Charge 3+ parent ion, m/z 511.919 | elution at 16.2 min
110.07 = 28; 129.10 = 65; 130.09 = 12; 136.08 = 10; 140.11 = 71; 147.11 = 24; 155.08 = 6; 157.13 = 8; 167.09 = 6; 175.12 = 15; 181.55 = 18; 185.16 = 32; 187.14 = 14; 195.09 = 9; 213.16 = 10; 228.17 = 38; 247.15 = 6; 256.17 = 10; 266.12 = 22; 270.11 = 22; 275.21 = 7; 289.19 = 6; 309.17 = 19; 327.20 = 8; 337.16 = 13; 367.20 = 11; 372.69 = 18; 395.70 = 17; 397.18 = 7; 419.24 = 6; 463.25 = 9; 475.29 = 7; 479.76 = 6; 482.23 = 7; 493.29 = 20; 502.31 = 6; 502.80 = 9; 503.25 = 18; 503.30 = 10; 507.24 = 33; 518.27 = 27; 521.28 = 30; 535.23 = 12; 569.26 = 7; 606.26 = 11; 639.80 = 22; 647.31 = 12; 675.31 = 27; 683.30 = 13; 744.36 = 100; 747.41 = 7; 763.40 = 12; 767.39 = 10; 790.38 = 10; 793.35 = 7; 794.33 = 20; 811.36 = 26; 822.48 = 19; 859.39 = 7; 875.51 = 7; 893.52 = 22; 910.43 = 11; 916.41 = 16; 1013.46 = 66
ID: K[+56.0262]AAGHPGDPESQQR
Match probability: 45%
Close rivals: [+56.0262]-KAAGHPGDPESQQR (prob. 40%)
Too few site-determining ions to place the modification firmly.
Source protein: Talin-1 (TLN1, Q9Y490)
Explained peaks, assuming the first:
110.07 = 28 [immonium H]; 129.10 = 65 [none]; 130.09 = 12 [none]; 136.08 = 10 [none]; 140.11 = 71 [none]; 147.11 = 24 [none]; 155.08 = 6 [PG internal]; 157.13 = 8 [a1]; 167.09 = 6 [GH-CO internal]; 175.12 = 15 [y1]; 181.55 = 18 [none]; 185.16 = 32 [none]; 187.14 = 14 [none]; 195.09 = 9 [GH internal]; 213.16 = 10 [none]; 228.17 = 38 [a2]; 247.15 = 6 [none]; 256.17 = 10 [b2]; 266.12 = 22 [AGH internal]; 270.11 = 22 [PGD internal]; 275.21 = 7 [none]; 289.19 = 6 [none]; 309.17 = 19 [none]; 327.20 = 8 [b3]; 337.16 = 13 [AAGH internal]; 367.20 = 11 [b4-NH3]; 372.69 = 18 [y6 2+]; 395.70 = 17 [b8 2+]; 397.18 = 7 [none]; 419.24 = 6 [none]; 463.25 = 9 [none]; 475.29 = 7 [none]; 479.76 = 6 [none]; 482.23 = 7 [none]; 493.29 = 20 [a5]; 502.31 = 6 [none]; 502.80 = 9 [none]; 503.25 = 18 [none]; 503.30 = 10 [none]; 507.24 = 33 [y9 2+]; 518.27 = 27 [y4]; 521.28 = 30 [b5]; 535.23 = 12 [none]; 569.26 = 7 [none]; 606.26 = 11 [none]; 639.80 = 22 [y12 2+]; 647.31 = 12 [y5]; 675.31 = 27 [y13 2+]; 683.30 = 13 [none]; 744.36 = 100 [y6]; 747.41 = 7 [none]; 763.40 = 12 [none]; 767.39 = 10 [none]; 790.38 = 10 [b8]; 793.35 = 7 [none]; 794.33 = 20 [none]; 811.36 = 26 [none]; 822.48 = 19 [none]; 859.39 = 7 [y7]; 875.51 = 7 [none]; 893.52 = 22 [none]; 910.43 = 11 [none]; 916.41 = 16 [y8]; 1013.46 = 66 [y9]

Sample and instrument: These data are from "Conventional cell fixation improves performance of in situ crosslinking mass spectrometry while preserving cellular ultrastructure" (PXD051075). Species in the dataset: Escherichia coli and Homo sapiens. Experimental condition: strain: A549; material: cells; treatment: 4% formaldehyde fixation; dose: 1 mM labeling reagent; time: 30 min labeling; medium: Ham's F-12K with 10% FBS. Proteins were subjected to digestion with trypsin. Fragment spectra were generated by HCD and measured on Orbitrap Eclipse.